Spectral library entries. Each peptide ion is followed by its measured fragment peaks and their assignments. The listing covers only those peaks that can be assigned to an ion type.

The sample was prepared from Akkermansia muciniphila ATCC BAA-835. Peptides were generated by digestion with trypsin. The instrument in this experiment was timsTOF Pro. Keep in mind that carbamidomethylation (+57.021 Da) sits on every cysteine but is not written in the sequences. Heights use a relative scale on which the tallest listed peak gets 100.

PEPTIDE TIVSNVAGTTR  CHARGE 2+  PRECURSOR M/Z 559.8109
215.141 14 b2
301.148 5 internal VSN
314.207 8 b3
401.236 5 b4
417.208 2 y4-NH3
434.235 17 y4
497.267 5 b5-H2O
505.271 56 y5
509.283 3 y10 2+
515.280 2 b5
604.339 24 y6
614.353 10 b6
701.362 3 y7-NH3
718.380 34 y7
788.379 6 y8-NH3
805.414 92 y8
886.460 9 y9-H2O
904.481 100 y9
Est. probability: 0.99

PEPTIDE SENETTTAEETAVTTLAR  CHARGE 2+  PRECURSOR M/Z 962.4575
246.157 3 y2
331.122 1 b3
359.240 2 y3
443.137 3 b4-NH3
460.166 6 b4
460.287 4 y4
533.215 1 a5
543.200 3 b5-H2O
561.214 8 b5
561.335 17 y5
644.251 6 b6-H2O
660.402 9 y6
662.259 5 b6
731.436 6 y7
745.298 4 b7-H2O
763.308 5 b7
816.329 6 b8-H2O
832.488 5 y8
834.344 5 b8
1090.573 5 y10
1161.611 5 y11
1262.643 5 y12
1689.822 3 y16-H2O
1707.838 6 y16
1923.909 100 precursor
Est. probability: 0.99

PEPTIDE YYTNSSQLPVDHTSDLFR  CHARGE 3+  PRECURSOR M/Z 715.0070
299.139 22 a2
327.132 11 b2
428.179 7 b3
435.271 3 y3
542.223 2 b4
611.240 2 b5-H2O
629.255 3 b5
637.325 3 y5
698.272 1 b6-H2O
705.360 2 y12-H2O 2+
875.433 3 y7
990.469 8 y8
1186.582 19 y10
1299.663 9 y11
1427.724 7 y12
1514.756 14 y13
1583.771 1 y14-H2O
1601.778 20 y14
1715.831 23 y15
1798.860 12 y16-H2O
1816.876 80 y16
1961.930 7 y17-H2O
1979.937 16 y17
2143.004 100 precursor
Est. probability: 0.99